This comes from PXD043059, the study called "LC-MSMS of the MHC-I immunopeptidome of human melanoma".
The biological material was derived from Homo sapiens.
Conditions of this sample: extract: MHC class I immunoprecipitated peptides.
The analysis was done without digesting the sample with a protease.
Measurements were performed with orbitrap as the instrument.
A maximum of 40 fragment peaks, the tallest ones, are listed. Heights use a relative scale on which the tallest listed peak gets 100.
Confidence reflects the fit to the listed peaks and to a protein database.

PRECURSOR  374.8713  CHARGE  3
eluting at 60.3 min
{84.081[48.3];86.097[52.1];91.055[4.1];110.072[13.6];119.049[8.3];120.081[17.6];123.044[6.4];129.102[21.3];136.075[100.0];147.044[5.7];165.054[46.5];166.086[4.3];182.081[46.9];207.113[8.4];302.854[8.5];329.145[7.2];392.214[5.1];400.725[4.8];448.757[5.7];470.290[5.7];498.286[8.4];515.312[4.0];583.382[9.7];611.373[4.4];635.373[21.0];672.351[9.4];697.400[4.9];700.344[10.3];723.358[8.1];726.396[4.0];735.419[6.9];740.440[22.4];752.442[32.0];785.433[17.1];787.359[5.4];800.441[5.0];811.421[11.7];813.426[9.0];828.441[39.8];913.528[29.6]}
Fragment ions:
182.081: y1 +Y
166.086: b3^2 +KSD
697.400: b6 +LRP
828.441: b7 +M
811.421: b7-17
800.441: a7
498.286: int. LRPM
84.081: imm K-17
86.097: imm L/I
136.075: imm Y
Proposed peptide: KSDLRPMLY
ID confidence: 99%
Modified residues: none; Formula: C50H83N13O14S; Error: +1.6 ppm; Matched intensity: 47%; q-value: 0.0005; Protein's organism: Homo sapiens